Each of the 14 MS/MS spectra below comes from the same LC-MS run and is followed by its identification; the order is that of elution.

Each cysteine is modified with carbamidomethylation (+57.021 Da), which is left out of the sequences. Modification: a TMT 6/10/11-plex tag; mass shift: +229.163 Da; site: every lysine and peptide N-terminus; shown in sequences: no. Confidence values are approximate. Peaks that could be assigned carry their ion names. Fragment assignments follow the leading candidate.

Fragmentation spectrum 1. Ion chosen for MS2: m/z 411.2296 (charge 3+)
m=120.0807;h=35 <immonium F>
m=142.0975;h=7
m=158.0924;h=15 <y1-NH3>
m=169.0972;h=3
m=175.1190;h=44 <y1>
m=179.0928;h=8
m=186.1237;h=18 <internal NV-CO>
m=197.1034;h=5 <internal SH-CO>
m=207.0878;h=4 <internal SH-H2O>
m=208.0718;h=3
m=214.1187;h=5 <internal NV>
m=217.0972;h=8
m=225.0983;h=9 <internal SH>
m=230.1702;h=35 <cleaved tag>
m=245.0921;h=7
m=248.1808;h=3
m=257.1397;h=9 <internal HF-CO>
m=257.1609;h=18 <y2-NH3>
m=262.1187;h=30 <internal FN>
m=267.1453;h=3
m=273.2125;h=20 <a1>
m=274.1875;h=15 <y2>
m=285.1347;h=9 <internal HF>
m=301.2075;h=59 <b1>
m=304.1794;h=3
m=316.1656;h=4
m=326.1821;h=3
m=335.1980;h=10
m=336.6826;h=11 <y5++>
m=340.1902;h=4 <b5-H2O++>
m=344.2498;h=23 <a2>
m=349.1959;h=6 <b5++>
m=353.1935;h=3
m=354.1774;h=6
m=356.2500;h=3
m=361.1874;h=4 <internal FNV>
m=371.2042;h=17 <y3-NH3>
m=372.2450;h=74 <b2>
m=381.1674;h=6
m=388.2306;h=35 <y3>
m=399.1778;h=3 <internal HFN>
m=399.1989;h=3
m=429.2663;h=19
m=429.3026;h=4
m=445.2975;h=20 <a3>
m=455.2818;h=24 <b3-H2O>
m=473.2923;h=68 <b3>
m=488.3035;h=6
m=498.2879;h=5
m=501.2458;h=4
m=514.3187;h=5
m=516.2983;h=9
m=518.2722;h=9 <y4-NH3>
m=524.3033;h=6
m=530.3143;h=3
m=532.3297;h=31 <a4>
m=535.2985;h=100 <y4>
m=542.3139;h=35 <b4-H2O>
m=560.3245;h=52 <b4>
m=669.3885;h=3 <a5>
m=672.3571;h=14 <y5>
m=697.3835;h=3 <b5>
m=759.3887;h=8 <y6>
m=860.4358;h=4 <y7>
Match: AATSHFNVR
Conf.: 99%
Alternatives: n/a
Modified residues: only the fixed ones
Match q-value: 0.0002
Taxon: Rattus norvegicus

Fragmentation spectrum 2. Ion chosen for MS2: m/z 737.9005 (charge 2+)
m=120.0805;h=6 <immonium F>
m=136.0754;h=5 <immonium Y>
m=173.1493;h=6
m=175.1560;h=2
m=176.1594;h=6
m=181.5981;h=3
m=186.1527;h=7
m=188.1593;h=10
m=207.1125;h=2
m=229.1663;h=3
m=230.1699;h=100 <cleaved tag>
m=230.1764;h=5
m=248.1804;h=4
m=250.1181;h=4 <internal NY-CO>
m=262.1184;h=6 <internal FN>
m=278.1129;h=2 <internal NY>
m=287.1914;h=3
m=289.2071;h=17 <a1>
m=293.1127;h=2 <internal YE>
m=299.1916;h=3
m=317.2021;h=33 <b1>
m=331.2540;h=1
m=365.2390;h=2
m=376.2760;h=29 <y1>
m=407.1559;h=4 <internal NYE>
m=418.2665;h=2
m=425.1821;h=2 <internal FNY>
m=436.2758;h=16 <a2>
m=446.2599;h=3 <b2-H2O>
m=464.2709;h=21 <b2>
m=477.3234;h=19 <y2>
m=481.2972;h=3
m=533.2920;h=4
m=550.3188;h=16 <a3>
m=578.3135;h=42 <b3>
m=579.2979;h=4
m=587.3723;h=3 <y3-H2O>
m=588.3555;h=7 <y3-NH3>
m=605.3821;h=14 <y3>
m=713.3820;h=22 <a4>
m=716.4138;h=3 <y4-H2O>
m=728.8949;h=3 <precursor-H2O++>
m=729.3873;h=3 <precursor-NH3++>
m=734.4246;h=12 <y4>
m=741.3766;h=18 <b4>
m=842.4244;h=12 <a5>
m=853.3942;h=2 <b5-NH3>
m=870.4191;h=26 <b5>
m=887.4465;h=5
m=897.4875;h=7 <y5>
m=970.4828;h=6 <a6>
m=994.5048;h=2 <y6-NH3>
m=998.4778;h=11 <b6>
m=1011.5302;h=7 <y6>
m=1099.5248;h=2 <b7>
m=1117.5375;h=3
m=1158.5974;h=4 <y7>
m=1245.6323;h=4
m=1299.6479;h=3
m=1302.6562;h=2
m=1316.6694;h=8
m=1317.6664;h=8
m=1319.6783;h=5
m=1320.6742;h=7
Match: SFNYEQTK
Conf.: 99%
Alternatives: n/a
Modified residues: only the fixed ones
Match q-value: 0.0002
Taxon: Rattus norvegicus

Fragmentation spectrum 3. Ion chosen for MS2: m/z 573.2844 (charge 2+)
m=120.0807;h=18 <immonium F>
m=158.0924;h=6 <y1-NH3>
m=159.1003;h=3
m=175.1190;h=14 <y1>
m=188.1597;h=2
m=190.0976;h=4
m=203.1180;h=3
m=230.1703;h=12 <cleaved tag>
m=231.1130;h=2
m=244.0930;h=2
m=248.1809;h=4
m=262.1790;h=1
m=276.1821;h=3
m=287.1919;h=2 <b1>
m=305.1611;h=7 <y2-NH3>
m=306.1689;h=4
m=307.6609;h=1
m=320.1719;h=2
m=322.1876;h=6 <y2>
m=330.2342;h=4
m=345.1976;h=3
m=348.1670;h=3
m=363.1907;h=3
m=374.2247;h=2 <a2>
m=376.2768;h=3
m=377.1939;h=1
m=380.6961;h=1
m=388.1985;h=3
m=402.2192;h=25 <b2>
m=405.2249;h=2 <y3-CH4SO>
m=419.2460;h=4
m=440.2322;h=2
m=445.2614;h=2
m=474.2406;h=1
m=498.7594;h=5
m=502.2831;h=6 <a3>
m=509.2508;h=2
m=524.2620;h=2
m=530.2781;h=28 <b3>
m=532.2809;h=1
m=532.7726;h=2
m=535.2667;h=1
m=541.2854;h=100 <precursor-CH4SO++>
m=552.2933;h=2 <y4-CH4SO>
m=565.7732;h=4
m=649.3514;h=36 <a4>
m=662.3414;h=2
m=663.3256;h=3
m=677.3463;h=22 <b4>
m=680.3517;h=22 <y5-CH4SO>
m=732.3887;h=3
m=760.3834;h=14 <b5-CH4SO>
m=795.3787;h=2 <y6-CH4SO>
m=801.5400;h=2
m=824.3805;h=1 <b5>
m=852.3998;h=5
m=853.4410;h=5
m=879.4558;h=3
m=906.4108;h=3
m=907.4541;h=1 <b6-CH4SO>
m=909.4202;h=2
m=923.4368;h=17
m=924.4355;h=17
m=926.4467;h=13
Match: GDQFM(+15.99)FR
Conf.: 99%
Alternatives: n/a
Modified residues: oxidation on M5
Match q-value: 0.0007
Taxon: Rattus norvegicus

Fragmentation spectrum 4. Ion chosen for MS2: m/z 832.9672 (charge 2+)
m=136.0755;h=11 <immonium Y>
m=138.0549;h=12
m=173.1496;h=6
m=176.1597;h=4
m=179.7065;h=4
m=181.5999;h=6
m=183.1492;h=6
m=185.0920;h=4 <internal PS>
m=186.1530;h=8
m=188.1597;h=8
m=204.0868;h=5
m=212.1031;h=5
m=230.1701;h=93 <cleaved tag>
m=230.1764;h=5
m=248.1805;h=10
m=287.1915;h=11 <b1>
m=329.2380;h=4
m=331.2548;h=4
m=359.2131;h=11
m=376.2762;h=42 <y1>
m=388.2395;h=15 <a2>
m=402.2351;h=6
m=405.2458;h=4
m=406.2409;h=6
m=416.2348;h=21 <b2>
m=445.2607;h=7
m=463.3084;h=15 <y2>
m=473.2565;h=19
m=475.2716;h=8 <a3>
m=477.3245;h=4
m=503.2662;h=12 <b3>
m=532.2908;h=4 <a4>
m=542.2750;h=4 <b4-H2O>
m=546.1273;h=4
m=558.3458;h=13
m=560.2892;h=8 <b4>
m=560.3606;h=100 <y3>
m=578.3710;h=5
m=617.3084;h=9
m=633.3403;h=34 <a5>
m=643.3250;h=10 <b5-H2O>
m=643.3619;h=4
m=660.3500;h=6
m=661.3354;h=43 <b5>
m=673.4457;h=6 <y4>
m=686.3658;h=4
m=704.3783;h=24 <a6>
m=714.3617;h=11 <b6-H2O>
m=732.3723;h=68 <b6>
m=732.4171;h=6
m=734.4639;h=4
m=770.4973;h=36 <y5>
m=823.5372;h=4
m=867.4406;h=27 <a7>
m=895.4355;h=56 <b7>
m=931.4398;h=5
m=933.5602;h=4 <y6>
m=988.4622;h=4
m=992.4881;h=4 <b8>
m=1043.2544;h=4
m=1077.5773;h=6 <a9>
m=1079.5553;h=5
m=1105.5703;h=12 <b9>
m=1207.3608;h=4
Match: GESGTAYPLPSK
Conf.: 99%
Alternatives: n/a
Modified residues: only the fixed ones
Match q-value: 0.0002
Taxon: Rattus norvegicus

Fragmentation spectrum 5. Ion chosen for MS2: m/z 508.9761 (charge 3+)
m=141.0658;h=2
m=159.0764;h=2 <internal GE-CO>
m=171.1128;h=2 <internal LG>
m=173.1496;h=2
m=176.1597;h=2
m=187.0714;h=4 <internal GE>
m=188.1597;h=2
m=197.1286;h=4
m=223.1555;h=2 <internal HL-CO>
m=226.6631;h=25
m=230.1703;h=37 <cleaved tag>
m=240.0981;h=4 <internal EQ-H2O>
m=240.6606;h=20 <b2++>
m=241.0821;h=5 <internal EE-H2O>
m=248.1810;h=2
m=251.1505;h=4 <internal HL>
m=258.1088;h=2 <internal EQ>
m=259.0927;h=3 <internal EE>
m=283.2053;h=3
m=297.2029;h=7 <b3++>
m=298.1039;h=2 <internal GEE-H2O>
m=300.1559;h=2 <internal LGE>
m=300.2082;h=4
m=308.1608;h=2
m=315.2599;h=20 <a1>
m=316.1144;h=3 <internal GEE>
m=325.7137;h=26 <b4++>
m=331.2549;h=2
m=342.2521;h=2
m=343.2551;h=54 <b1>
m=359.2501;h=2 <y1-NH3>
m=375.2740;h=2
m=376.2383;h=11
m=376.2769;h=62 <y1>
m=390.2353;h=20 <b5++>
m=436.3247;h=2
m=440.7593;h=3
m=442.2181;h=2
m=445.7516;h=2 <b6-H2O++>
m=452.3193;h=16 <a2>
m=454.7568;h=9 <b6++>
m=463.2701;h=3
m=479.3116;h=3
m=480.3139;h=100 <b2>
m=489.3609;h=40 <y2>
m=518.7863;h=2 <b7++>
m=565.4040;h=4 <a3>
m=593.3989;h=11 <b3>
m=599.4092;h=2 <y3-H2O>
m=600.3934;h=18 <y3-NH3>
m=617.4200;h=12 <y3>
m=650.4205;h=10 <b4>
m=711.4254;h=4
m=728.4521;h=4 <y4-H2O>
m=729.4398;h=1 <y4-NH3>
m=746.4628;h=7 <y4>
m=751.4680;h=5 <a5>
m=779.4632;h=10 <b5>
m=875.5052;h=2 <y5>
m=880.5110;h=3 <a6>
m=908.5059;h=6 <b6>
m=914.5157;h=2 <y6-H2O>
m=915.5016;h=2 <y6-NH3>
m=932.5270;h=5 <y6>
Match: IHLGEEQLK
Conf.: 99%
Alternatives: n/a
Modified residues: only the fixed ones
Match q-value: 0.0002
Taxon: Rattus norvegicus

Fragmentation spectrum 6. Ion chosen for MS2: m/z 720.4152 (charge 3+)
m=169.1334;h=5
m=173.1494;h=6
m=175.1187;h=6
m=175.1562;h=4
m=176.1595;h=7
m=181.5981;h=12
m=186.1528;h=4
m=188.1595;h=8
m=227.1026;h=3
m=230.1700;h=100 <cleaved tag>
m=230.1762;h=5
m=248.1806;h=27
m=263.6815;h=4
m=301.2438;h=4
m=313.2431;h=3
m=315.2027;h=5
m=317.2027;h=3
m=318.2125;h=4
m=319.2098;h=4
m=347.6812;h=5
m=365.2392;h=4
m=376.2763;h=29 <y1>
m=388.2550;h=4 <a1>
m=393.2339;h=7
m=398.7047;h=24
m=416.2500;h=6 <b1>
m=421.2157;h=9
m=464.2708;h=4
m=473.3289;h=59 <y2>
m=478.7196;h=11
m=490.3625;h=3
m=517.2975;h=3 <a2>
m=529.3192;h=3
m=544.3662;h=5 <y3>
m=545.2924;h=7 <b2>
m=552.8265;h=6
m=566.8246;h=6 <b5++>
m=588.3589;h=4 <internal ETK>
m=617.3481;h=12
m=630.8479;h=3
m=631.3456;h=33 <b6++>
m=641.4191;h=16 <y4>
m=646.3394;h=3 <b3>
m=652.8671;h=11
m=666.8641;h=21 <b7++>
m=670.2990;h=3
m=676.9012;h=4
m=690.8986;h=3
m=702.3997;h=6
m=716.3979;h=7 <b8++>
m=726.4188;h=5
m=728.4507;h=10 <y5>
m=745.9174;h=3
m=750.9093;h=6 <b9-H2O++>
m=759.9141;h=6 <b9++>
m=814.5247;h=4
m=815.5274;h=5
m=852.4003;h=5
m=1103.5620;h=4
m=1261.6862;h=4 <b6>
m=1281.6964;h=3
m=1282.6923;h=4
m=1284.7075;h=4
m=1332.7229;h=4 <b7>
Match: WETKEEAVSPAPK
Conf.: 99%
Alternatives: n/a
Modified residues: only the fixed ones
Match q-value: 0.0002
Taxon: Rattus norvegicus

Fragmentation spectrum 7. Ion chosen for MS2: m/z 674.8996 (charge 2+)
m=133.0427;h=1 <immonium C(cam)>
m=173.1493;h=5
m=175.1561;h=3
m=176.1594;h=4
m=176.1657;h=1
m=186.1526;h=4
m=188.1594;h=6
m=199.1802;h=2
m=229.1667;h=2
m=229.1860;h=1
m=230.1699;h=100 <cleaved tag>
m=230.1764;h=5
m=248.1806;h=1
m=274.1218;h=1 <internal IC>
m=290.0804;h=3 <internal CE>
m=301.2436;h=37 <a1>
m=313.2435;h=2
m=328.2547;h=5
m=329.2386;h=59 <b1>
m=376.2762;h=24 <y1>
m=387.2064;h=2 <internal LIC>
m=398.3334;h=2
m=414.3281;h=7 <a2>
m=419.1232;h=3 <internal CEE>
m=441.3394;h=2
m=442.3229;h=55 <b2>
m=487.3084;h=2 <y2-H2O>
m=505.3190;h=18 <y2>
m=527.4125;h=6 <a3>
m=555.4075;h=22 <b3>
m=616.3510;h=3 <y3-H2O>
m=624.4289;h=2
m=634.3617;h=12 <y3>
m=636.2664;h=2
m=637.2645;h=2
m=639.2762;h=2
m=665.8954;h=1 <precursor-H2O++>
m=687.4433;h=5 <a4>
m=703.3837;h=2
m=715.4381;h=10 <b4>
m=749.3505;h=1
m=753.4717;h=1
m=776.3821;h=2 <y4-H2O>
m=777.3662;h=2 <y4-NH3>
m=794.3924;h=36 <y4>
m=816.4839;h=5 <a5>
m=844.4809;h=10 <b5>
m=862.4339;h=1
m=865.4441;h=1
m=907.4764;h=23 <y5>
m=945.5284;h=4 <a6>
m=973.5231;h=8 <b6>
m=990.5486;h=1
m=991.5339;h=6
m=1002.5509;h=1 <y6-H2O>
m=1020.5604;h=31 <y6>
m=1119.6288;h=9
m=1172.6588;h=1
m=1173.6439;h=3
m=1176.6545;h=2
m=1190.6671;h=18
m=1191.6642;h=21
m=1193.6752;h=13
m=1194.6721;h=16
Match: VLICEEK
Conf.: 99%
Alternatives: n/a
Modified residues: only the fixed ones
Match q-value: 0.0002
Taxon: Rattus norvegicus

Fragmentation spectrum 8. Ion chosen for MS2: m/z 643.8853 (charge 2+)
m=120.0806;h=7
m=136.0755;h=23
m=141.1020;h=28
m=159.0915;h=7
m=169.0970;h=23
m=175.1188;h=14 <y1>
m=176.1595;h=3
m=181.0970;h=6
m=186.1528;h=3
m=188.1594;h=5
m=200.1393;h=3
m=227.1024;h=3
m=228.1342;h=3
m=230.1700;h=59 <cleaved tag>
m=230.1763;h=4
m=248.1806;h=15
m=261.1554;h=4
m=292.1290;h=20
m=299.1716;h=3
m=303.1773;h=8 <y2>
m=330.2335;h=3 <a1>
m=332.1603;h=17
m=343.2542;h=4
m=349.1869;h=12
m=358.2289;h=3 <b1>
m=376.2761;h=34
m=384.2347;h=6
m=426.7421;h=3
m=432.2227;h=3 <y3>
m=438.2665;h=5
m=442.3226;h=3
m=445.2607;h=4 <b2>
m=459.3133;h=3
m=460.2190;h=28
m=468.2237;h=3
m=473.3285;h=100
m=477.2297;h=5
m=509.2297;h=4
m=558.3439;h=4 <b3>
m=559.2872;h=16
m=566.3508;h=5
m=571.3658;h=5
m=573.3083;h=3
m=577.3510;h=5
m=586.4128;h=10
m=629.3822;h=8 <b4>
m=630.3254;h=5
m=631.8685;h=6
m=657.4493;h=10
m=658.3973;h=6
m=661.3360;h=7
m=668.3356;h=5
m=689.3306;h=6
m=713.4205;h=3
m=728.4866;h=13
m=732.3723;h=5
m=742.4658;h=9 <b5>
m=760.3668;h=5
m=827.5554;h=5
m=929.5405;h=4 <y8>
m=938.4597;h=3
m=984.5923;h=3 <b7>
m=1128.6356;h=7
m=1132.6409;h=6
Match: QSLALIEQR
Conf.: 90%
Alternatives: n/a
Modified residues: only the fixed ones
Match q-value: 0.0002
Taxon: Rattus norvegicus

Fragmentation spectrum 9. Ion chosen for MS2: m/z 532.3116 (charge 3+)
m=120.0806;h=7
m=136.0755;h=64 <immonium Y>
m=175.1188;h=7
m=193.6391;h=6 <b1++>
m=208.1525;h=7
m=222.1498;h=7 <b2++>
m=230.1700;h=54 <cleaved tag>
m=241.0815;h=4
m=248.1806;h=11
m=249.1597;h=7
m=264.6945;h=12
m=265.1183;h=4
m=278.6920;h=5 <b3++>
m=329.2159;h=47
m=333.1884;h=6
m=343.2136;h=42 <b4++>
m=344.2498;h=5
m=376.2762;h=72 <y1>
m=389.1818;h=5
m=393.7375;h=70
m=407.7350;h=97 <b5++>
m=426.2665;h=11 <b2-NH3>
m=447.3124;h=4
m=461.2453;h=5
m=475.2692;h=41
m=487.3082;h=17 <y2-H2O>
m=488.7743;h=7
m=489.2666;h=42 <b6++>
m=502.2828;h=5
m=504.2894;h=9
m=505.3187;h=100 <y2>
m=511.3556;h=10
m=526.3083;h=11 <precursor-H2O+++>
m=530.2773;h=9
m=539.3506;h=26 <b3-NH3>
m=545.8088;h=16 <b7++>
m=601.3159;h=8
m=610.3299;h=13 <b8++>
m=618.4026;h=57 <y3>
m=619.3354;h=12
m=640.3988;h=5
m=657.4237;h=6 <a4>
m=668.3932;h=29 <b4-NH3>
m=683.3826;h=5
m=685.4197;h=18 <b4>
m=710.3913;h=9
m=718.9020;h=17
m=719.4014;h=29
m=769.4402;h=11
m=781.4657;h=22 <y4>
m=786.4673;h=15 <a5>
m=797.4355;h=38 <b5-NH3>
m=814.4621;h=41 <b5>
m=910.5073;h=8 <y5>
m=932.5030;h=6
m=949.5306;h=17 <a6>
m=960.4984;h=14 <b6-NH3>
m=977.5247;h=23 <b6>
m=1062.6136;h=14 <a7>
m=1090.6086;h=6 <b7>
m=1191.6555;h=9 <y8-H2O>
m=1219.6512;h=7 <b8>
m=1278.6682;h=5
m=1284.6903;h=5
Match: RGLEEYLEK
Conf.: 99%
Alternatives: n/a
Modified residues: only the fixed ones
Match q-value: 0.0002
Taxon: Rattus norvegicus

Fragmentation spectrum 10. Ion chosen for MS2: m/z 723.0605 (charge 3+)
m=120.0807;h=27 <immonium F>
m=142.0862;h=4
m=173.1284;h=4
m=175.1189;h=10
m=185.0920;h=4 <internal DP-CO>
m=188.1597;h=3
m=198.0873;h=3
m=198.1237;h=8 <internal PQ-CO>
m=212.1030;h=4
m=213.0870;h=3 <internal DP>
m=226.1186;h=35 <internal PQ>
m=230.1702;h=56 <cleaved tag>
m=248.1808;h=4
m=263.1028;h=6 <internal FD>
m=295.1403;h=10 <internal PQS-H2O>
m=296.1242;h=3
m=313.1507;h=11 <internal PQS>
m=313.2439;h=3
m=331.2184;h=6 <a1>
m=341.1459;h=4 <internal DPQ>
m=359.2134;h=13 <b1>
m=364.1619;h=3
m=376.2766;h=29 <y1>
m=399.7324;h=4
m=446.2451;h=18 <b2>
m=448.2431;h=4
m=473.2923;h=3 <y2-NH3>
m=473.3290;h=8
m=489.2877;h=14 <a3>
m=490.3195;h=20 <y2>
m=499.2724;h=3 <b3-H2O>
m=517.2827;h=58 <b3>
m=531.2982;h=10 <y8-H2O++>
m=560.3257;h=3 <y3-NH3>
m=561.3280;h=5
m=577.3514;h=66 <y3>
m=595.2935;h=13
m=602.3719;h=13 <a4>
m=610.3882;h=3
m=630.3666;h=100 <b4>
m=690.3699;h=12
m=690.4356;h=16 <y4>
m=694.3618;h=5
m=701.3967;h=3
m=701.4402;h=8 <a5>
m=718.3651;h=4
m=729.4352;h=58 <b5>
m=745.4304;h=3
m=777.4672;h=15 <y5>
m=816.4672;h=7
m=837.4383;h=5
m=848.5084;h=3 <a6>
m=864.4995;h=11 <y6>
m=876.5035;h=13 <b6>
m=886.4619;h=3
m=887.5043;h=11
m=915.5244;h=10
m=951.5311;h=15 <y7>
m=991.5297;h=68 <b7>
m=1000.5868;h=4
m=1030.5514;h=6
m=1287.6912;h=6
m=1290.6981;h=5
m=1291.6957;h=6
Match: ESALVFDPQSSSISNK
Conf.: 99%
Alternatives: n/a
Modified residues: only the fixed ones
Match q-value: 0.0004
Taxon: Rattus norvegicus

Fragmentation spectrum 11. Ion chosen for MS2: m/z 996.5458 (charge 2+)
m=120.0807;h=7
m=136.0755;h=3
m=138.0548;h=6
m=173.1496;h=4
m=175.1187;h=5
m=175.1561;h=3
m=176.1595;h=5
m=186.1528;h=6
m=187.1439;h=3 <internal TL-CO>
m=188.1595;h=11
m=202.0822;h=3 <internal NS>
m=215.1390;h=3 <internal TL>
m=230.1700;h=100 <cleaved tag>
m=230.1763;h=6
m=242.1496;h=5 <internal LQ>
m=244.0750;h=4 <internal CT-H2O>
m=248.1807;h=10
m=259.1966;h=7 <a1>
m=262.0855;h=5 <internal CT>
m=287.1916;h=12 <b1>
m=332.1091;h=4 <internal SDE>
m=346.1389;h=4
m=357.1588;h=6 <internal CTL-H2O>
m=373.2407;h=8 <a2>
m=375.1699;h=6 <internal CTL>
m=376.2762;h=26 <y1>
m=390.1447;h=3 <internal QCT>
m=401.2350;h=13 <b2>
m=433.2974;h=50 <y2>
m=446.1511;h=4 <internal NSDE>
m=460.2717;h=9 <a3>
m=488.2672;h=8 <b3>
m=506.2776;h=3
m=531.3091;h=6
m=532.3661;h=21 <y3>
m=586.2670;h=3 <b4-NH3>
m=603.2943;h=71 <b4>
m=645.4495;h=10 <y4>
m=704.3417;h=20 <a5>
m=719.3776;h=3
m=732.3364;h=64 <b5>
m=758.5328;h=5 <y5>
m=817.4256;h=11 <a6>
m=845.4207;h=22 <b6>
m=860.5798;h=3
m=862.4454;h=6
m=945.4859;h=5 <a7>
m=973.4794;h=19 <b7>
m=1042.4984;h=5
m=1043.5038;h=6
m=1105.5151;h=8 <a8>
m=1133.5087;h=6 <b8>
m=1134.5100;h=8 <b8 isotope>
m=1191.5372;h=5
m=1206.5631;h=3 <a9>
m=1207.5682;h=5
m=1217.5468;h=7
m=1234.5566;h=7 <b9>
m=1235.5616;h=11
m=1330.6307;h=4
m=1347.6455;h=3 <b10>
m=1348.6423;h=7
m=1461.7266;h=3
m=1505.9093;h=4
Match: GNSDELQCTLLVGK
Conf.: 99%
Alternatives: n/a
Modified residues: only the fixed ones
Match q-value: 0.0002
Taxon: Rattus norvegicus

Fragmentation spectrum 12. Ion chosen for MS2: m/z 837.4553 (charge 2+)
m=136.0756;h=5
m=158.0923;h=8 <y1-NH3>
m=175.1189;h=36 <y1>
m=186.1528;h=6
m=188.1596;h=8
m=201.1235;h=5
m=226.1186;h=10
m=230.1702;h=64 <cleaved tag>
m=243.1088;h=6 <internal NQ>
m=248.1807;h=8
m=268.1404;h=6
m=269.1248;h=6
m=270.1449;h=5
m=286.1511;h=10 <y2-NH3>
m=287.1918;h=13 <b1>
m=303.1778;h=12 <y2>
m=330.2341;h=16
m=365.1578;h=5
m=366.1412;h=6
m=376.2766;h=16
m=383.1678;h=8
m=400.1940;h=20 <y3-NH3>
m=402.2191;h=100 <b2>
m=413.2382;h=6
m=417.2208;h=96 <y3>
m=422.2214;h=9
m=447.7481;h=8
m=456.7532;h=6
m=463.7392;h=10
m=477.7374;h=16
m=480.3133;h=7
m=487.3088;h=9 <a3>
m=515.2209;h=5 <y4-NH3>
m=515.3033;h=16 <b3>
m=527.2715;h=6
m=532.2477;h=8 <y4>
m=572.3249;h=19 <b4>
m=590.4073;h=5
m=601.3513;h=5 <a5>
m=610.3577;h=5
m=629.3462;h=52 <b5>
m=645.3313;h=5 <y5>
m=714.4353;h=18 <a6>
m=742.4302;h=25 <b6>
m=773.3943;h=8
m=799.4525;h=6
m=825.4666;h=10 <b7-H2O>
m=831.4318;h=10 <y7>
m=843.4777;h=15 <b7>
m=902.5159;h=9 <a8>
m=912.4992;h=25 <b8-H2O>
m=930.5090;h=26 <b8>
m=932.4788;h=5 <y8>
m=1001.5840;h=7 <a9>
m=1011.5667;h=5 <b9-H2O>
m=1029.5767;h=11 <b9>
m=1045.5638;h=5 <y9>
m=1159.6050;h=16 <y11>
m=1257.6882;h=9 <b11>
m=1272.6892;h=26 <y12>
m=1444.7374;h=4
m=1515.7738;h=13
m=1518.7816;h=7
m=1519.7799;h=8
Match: GDIGGLTSVLDNQR
Conf.: 99%
Alternatives: n/a
Modified residues: only the fixed ones
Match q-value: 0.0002
Taxon: Rattus norvegicus

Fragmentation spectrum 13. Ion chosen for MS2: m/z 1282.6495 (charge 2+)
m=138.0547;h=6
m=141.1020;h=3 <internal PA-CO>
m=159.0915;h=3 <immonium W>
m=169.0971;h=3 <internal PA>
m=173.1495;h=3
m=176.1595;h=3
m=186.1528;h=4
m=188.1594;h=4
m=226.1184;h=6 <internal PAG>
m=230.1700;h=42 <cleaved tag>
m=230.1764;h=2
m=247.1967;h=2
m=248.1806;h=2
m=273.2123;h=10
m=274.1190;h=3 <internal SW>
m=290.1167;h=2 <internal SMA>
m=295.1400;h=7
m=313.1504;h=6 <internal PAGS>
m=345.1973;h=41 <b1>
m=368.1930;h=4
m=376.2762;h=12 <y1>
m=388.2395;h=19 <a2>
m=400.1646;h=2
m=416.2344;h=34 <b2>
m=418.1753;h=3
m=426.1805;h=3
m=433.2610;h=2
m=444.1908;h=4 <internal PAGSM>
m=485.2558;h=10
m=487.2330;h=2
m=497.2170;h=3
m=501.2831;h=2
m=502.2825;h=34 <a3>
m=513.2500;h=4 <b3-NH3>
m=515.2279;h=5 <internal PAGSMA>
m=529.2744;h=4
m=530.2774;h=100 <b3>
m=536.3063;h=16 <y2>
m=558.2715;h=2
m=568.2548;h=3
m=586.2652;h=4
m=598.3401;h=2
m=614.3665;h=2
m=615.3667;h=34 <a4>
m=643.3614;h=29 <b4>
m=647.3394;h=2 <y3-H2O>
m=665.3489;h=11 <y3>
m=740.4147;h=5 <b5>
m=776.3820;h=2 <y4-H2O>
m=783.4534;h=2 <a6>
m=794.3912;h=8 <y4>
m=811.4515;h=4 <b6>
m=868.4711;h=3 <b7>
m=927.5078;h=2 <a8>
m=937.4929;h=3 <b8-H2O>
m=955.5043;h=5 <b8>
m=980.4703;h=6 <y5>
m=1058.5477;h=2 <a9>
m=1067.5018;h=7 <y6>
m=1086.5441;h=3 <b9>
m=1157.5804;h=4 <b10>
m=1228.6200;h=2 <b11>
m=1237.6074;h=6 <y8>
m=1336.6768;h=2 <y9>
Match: DANLPAGSMAAVGLSWEECK
Conf.: 99%
Alternatives: n/a
Modified residues: only the fixed ones
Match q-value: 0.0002
Taxon: Rattus norvegicus

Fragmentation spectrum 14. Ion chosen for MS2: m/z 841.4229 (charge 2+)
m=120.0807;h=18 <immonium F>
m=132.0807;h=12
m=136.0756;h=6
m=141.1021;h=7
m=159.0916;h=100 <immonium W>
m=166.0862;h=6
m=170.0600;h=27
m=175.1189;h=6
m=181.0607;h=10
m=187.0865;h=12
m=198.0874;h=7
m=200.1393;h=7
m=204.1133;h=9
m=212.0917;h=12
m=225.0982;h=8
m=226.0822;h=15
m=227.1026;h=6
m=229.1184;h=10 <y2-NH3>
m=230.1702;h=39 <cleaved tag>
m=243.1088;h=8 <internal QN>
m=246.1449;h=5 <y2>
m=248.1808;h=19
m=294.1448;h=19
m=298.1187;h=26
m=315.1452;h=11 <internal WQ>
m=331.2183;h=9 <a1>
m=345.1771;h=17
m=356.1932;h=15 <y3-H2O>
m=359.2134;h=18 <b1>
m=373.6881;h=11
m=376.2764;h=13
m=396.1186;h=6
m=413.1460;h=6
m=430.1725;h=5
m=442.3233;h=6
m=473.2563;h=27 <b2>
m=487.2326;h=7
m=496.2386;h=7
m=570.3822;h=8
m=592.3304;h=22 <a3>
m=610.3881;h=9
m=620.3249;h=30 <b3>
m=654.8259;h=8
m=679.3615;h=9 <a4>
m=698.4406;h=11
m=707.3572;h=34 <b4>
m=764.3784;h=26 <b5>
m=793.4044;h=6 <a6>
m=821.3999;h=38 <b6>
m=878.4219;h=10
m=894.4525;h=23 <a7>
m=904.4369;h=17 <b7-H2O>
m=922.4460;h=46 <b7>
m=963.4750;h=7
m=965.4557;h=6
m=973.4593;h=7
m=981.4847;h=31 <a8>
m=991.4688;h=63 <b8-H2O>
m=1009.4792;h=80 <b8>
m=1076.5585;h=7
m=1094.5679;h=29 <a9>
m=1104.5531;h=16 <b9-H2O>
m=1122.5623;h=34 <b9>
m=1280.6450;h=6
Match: ENFSGGTSLWQNI
Conf.: 99%
Alternatives: n/a
Modified residues: only the fixed ones
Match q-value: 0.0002
Taxon: Rattus norvegicus

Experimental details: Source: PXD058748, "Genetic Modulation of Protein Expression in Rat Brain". Organism: Rattus norvegicus. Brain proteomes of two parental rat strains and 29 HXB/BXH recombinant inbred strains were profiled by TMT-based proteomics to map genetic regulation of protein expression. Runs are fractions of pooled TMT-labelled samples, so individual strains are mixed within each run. Sample conditions: material: whole brain. The protease here was trypsin. The measurements used Orbitrap Fusion as the mass spectrometer and HCD for fragmentation.